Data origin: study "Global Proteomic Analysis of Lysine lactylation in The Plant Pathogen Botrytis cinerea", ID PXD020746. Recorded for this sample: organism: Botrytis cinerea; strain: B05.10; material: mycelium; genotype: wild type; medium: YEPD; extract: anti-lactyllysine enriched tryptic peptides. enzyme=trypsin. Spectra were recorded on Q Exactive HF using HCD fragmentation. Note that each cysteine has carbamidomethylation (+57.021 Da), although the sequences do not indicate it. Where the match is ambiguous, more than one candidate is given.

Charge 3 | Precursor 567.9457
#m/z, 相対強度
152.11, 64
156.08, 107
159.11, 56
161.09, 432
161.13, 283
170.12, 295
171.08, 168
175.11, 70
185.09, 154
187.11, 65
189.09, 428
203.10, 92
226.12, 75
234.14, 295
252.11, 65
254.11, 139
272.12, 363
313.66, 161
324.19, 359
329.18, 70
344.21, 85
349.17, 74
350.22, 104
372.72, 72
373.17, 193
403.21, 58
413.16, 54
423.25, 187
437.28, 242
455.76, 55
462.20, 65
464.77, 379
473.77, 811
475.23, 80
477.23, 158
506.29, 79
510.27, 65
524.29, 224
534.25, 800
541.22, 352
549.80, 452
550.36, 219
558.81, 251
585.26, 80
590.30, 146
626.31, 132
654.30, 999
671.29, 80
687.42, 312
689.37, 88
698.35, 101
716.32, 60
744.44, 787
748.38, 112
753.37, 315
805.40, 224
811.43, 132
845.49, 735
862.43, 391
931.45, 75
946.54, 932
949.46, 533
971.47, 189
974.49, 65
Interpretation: M[Oxidation]GHAGAIVSGGK[hydroxyisobutyryl]GGADSK [0.90]
Mods: oxidation on M1 and hydroxyisobutyrylation on K12; Formula: C69H116N22O26S; Theoretical neutral mass: 1700.8152 Da; Mass error: +0.1 ppm; Share of listed intensity explained: 32%; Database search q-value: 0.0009
Fragment annotation: {"234.14": "y2", "349.17": "y3", "477.23": "y5", "534.25": "y6", "748.38": "y7", "805.40": "y8", "403.21": "y8^2+", "862.43": "y9", "949.46": "y10", "475.23": "y10^2+", "413.16": "b4", "541.22": "b6", "654.30": "b7", "753.37": "b8", "931.45": "y10-18", "590.30": "b7-64", "689.37": "b8-64", "626.31": "a7", "329.18": "GGK[hydroxyisobutyryl] internal"}